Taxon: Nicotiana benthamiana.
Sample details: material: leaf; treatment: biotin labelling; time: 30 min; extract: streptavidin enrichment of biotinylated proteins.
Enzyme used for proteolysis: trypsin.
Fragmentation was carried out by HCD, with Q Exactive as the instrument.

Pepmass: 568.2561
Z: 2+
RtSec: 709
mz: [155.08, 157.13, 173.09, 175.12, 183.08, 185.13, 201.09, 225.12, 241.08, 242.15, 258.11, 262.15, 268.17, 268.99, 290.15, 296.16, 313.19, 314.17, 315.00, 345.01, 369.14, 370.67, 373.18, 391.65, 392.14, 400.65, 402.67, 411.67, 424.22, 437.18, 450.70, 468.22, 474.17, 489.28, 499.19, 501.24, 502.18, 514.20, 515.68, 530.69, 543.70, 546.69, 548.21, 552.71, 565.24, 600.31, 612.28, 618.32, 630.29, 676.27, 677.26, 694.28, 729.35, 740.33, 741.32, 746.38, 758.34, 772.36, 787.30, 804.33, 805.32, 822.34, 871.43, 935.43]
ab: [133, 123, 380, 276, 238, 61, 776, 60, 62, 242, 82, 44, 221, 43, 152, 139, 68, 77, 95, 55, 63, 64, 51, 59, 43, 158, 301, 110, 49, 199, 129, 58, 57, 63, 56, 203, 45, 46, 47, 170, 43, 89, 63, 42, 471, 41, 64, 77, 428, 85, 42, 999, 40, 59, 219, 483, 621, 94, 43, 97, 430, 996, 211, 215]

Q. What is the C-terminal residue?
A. The residue is arginine (R).

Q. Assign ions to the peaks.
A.
m/z 175.12: y1
m/z 290.15: y2
m/z 437.18: y3
m/z 565.24: y4
m/z 694.28: y5
m/z 822.34: y6
m/z 411.67: y6²⁺
m/z 935.43: y7
m/z 468.22: y7²⁺
m/z 201.09: b2
m/z 314.17: b3
m/z 373.18: y3-CH4SO
m/z 501.24: y4-CH4SO
m/z 548.21: y4-NH3
m/z 630.29: y5-CH4SO
m/z 676.27: y5-H2O
m/z 758.34: y6-CH4SO
m/z 804.33: y6-H2O
m/z 805.32: y6-NH3
m/z 402.67: y6-H2O²⁺
m/z 871.43: y7-CH4SO
m/z 183.08: b2-H2O
m/z 296.16: b3-H2O
m/z 424.22: b4-H2O
m/z 173.09: a2
m/z 157.13: int. AI-CO
m/z 185.13: int. AI
m/z 242.15: int. IQ
m/z 258.11: int. QE
m/z 313.19: int. AIQ

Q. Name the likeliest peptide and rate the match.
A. EAIQEQM(+15.99)DR 99%

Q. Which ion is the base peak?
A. The ion at m/z 694.28 is y5, corresponding to the last 5 residues (EQMDR), charge 1+.

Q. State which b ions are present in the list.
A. b2 and b3.